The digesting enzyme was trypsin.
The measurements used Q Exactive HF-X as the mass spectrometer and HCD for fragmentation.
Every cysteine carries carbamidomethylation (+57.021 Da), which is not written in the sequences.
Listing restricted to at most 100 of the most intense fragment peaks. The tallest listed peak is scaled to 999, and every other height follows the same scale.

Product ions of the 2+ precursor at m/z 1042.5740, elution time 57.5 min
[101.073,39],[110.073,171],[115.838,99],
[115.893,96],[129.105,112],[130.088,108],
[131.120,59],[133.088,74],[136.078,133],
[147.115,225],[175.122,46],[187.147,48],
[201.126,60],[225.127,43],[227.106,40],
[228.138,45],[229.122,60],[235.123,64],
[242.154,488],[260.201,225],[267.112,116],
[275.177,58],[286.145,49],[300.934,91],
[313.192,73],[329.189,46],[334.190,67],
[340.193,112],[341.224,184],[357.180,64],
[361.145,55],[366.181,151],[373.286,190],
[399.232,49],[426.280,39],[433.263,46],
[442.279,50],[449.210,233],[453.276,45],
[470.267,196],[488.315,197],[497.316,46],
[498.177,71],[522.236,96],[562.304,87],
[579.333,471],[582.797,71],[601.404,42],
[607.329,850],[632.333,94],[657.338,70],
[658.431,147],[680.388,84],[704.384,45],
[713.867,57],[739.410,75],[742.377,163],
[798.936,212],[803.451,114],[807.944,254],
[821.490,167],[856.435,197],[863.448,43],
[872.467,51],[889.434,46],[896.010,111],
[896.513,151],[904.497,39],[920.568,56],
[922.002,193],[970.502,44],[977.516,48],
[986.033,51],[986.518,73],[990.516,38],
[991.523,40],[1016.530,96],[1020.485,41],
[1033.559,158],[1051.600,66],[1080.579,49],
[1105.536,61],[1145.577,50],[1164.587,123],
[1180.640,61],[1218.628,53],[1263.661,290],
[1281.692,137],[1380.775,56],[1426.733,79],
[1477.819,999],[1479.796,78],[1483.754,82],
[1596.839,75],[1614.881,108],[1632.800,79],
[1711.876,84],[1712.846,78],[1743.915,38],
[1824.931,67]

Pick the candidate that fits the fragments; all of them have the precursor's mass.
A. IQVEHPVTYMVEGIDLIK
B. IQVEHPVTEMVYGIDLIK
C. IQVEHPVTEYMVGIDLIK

Answer B: IQVEHPVTEMVYGIDLIK.

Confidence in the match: 99%
Marked peaks: 101.073 = Q immonium; 110.073 = H immonium; 129.105 = y1-H2O; 130.088 = y1-NH3; 136.078 = Y immonium; 147.115 = y1; 201.126 = VT internal; 225.127 = b2-NH3; 228.138 = QV internal; 229.122 = VE internal; 235.123 = HP internal; 242.154 = b2; 260.201 = y2; 267.112 = EH internal; 286.145 = GID internal; 334.190 = HPV internal; 341.224 = b3; 357.180 = QVE internal; 366.181 = VEH internal; 373.286 = y3; 399.232 = GIDL internal; 449.210 = YGID internal; 470.267 = b4; 488.315 = y4; 579.333 = a5; 582.797 = b10^2; 601.404 = y5; 607.329 = b5; 632.333 = b11^2; 657.338 = PVTEMV internal; 704.384 = b6; 713.867 = b12^2; 739.410 = y13^2; 742.377 = b13^2; 798.936 = y14-H2O^2; 803.451 = b7; 807.944 = y14^2; 821.490 = y7; 856.435 = b15^2; 872.467 = y15^2; 904.497 = b8; 920.568 = y8; 922.002 = y16^2; 977.516 = y17-NH3^2; 986.033 = y17^2; 1033.559 = prec-H2O^2; 1051.600 = y9; 1164.587 = b10; 1180.640 = y10; 1263.661 = b11; 1281.692 = y11; 1380.775 = y12; 1426.733 = b12; 1477.819 = y13; 1483.754 = b13; 1596.839 = b14; 1614.881 = y14; 1711.876 = b15; 1743.915 = y15